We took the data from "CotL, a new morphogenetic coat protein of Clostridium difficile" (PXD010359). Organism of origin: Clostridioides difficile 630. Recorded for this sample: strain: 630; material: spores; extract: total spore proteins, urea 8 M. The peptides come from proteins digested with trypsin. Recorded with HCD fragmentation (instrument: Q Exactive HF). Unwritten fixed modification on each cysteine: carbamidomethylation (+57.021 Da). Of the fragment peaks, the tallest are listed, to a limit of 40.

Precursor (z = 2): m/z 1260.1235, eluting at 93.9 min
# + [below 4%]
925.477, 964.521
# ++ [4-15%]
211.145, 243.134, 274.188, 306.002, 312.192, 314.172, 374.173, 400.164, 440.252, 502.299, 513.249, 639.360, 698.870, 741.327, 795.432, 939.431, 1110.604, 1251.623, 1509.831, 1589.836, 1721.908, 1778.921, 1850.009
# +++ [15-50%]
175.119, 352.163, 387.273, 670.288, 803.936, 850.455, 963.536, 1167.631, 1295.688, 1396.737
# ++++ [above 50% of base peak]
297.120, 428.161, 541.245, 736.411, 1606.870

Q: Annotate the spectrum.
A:
- 175.119: y1+
- 211.145: internal PL
- 243.134: internal LE
- 274.188: y2+
- 297.120: b3+
- 312.192: internal PLT
- 314.172: internal LEA
- 374.173: internal MLE
- 387.273: y3+
- 400.164: a4+
- 428.161: b4+
- 440.252: internal PLTQ
- 502.299: y4+
- 513.249: a5+
- 541.245: b5+
- 639.360: y5+
- 670.288: b6+
- 698.870: y12++
- 736.411: y6+
- 741.327: b7+
- 795.432: y14-NH3++
- 803.936: y14++
- 850.455: y7+
- 925.477: y17++
- 963.536: y8+
- 1110.604: y9+
- 1167.631: y10+
- 1295.688: y11+
- 1396.737: y12+
- 1509.831: y13+
- 1589.836: y14-NH3+
- 1606.870: y14+
- 1721.908: y15+
- 1778.921: y16+

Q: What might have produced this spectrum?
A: (-17.03)-QGQMLEAGDPLTQGFINPHDIVR (prob. 99%)

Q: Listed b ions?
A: b3, b4, b5, b6 and b7.

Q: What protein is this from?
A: DNA-directed RNA polymerase subunit beta' (rpoC, Q18CF3), residues 985 to 1007.